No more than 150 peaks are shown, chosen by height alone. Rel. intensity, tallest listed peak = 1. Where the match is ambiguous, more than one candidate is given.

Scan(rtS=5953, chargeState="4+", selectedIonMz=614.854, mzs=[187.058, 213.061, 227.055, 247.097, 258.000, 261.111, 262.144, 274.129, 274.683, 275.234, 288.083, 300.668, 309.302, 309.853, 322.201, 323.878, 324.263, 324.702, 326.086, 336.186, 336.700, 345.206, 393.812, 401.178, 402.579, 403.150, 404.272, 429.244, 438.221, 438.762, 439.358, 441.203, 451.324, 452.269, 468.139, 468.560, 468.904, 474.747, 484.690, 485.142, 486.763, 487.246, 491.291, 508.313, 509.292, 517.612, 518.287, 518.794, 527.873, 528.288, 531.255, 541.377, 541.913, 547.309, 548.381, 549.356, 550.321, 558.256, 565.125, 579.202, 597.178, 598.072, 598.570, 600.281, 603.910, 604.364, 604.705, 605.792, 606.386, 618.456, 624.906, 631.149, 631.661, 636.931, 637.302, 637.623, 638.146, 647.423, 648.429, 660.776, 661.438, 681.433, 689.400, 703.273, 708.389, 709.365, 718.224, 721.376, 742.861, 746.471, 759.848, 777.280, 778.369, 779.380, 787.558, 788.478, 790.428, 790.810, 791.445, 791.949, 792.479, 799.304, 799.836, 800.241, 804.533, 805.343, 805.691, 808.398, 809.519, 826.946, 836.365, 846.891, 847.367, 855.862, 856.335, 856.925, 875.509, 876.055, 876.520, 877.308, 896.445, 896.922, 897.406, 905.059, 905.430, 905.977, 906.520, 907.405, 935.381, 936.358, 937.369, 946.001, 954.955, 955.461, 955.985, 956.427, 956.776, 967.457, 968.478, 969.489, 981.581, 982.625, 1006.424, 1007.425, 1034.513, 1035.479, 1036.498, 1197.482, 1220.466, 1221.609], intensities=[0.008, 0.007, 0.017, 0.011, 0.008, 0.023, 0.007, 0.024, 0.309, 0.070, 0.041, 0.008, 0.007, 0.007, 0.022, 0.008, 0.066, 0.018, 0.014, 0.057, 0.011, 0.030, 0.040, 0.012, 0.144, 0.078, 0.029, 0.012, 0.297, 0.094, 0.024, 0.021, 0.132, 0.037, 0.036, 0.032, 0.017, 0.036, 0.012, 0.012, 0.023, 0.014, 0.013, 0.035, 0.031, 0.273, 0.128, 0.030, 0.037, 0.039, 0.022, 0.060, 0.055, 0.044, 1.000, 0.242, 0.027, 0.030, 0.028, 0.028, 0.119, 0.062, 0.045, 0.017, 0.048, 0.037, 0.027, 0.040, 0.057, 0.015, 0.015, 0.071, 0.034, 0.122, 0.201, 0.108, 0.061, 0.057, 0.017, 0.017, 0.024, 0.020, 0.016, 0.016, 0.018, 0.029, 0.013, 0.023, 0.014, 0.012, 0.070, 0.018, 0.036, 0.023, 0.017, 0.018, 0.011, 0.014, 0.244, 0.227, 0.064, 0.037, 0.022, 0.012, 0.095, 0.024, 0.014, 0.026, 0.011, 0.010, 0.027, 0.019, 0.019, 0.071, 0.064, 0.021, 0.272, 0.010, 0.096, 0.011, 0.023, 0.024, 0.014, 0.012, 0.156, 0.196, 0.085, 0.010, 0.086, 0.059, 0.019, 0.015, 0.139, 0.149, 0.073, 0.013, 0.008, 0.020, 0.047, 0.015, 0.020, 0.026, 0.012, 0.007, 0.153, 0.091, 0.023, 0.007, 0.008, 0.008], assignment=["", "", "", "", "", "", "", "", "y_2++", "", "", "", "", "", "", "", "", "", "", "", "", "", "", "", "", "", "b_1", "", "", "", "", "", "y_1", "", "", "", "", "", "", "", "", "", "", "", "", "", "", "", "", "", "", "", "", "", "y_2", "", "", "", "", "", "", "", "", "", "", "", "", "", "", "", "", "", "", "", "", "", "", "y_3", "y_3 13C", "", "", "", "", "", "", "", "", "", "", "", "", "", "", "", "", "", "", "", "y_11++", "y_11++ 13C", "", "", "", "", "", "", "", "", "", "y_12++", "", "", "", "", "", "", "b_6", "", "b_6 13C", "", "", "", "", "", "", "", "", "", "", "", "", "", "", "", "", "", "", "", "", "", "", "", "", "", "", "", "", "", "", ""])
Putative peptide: (tmtpro)-VLTADAPEFADYLVVPK(tmtpro) (fairly high)
Mods: a TMTpro tag on the N-terminus and a TMTpro tag on K17; Elemental formula: C103[13C]14H184N20[15N]4O32; Calculated mass: 2455.3860 Da; Explained intensity: 28%; Protein match: Electron transfer flavoprotein, alpha subunit (KY5_0896c, A0A291Q368); Organism: Streptomyces formicae; Precursor neutral mass: 2455.387 Da; Order not fixed by the main ion series: L2-D5, P7-V14

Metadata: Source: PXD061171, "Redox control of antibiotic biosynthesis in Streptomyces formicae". The sample under study is from Streptomyces formicae. Recorded for this sample: material: whole-cell biomass; medium: SFM agar; time: 5 days growth. Proteins were cut into peptides with trypsin. The peptide ions were fragmented by CID; the mass spectrometer was Orbitrap Eclipse.